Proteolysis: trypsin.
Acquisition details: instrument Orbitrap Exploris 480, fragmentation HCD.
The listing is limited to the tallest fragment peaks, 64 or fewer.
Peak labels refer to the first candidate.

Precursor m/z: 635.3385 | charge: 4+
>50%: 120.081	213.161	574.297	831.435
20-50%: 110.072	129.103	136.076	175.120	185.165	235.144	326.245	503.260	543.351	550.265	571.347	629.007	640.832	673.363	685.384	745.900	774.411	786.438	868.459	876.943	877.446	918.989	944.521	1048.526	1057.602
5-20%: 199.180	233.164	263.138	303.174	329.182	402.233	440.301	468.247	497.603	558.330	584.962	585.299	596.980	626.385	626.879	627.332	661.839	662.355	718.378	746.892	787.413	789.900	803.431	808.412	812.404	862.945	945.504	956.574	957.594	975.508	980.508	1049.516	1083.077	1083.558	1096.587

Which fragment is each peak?
175.12 [y1] | 303.17 [y3] | 503.26 [y5] | 574.30 [y6] | 673.36 [y7] | 640.83 [y12++] | 745.90 [y14++] | 497.60 [y14+++] | 440.30 [b4] | 571.35 [b5] | 685.38 [b7] | 786.44 [b8] | 1048.53 [b10] | 808.41 [b15++] | 876.94 [b16++] | 584.96 [b16+++] | 110.07 [imm(H)] | 120.08 [imm(F)] | 136.08 [imm(Y)] | 585.30 [b16+++ iso1] | 877.45 [b16++ iso1]

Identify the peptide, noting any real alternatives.
1. RLGIMGGTFDPIHYGHLVAAEGAR (confidence 90%)
Likely interfering peptide: LVLLGSEAAAVAR [z=2] - 213.16 [b2] | 326.25 [b3] | 774.41 [y8] | 831.44 [y9] | 944.52 [y10] | 1057.60 [y11]